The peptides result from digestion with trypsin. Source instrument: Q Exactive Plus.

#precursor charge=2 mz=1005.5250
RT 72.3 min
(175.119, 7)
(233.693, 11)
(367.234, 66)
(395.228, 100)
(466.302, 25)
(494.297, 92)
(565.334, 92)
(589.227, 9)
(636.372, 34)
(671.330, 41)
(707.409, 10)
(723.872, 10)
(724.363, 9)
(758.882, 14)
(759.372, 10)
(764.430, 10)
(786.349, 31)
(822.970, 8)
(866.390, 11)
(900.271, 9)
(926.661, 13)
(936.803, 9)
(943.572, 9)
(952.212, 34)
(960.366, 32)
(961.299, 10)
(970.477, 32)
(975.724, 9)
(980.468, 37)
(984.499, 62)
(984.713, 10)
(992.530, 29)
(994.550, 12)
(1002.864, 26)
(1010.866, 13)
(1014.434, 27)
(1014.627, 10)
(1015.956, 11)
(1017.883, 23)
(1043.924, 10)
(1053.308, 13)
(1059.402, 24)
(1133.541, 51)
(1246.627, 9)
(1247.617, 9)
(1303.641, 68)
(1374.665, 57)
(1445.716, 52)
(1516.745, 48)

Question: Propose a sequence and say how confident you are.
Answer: (pyro)-QIGLVAAAGIYALDHMVER, probability 99%

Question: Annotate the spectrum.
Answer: y1 175.119 | a4 367.234 | b4 395.228 | a5 466.302 | b5 494.297 | b6 565.334 | b7 636.372 | y5 671.330 | b8 707.409 | y14(2+) 758.882 | b9 764.430 | y6 786.349 | y8 970.477 | y9 1133.541 | y10 1246.627 | y11 1303.641 | y13 1445.716 | y14 1516.745

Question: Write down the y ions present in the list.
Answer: y1, y5, y6, y8, y9, y10, y11, y13 and y14.

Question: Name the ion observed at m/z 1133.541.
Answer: The peak at m/z 1133.541 belongs to y9, i.e. the last 9 residues (YALDHMVER), charge 1+.